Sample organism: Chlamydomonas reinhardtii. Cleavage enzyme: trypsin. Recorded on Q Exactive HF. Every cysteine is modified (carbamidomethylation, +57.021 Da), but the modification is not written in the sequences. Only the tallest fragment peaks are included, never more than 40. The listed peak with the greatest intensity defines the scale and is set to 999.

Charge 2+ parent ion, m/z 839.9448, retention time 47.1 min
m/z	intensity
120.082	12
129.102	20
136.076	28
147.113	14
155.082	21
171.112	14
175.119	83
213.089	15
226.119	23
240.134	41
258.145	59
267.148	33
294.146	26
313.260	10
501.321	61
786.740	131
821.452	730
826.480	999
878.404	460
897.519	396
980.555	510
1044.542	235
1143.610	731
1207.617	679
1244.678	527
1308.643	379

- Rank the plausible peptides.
  VGTLTYM(+15.99)APEVLVNR
Probability correct: 0.99

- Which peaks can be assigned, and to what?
  - y1, 175.12
- y4, 501.32
- y7, 826.48
- y8, 897.52
- y9, 1044.54
- y10, 1207.62
- b3, 258.15
- y9-64, 980.56
- y10-64, 1143.61
- b3-18, 240.13
- a2, 129.10
- immonium Y, 136.08

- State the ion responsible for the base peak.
  The peak at m/z 826.480 is y7: the last 7 residues (PEVLVNR), charge 1+.

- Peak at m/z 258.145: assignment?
  The peak at m/z 258.145 is b3: the first 3 residues (VGT), charge 1+.

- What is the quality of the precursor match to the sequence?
  The calculated value is m/z 839.9453, and the resulting error is -0.6 ppm.

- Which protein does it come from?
  Protein kinase domain-containing protein (CHLRE_11g481000v5, A0A2K3D8P8), residues 171 to 185.